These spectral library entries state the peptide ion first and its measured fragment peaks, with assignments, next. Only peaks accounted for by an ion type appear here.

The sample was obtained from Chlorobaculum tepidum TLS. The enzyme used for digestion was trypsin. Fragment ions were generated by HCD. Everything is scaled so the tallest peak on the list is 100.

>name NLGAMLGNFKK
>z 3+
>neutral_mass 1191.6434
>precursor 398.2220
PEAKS
200.139|100 a2
593.340|81 y5
706.424|53 y6
276.171|34 internal FK
275.208|29 y2
217.137|27 internal ML-CO
422.276|26 y3
285.156|26 b3
228.134|20 b2
260.106|17 internal GAM
837.463|13 y7
353.716|11 y6++
576.314|11 y5-NH3
319.140|11 internal GNF
536.319|11 y4
257.197|8 y2-H2O
432.224|7 internal LGNF
519.292|7 y4-NH3
234.124|7 internal NF-CO
245.132|7 internal ML
242.150|7 internal LGA
419.236|6 y7++
373.188|6 internal LGAM
203.085|5 internal AM
297.174|5 y5++
211.108|5 b2-NH3
356.193|4 b4
268.129|4 b3-NH3
339.166|4 b4-NH3
470.207|4 b5-NH3
262.119|4 internal NF
965.520|4 y9
689.398|3 y6-NH3
Probability: 99%

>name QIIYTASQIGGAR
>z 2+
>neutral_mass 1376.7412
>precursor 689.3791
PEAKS
1023.528|100 y10
1136.613|80 y11
860.463|58 y9
214.155|55 a2
759.412|39 y8
242.150|31 b2
224.139|20 b2-H2O
360.197|15 y4
601.341|15 y6
337.224|14 b3-H2O
473.283|13 y5
355.236|13 b3
680.377|12 precursor-H2O++
303.179|12 y3
Probability: 99%